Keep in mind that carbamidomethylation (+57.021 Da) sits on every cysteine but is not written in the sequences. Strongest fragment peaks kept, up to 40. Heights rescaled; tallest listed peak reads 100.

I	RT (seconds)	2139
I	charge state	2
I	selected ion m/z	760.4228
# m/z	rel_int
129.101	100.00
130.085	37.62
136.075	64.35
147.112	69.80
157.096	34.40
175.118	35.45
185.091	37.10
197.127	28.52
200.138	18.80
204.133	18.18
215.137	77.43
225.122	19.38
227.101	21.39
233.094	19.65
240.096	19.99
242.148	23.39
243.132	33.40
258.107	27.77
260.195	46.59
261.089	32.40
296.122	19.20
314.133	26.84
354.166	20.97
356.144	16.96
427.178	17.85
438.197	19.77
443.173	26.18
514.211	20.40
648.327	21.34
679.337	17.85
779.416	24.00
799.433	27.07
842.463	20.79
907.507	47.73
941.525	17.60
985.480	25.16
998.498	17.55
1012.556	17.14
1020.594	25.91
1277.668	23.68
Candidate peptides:
* EIEQLKEQYVIK - high
Molecular formula: C69H114N16O22 | Mass error: +1.1 ppm | Bonds covered: 7 of 11
Peaks accounted for:
* 147.112 = y1
* 260.195 = y2
* 779.416 = y6
* 907.507 = y7
* 1020.594 = y8
* 1277.668 = y10
* 243.132 = b2
* 998.498 = b8
* 129.101 = y1-H2O
* 130.085 = y1-NH3
* 225.122 = b2-H2O
* 354.166 = b3-H2O
* 215.137 = a2
* 136.075 = immonium Y

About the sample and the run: Conditions of this sample: organism: Meandrina meandrites; material: coral nubbin (tissue with skeleton). Digest: trypsin. Measurements were performed with Orbitrap Fusion Lumos as the instrument.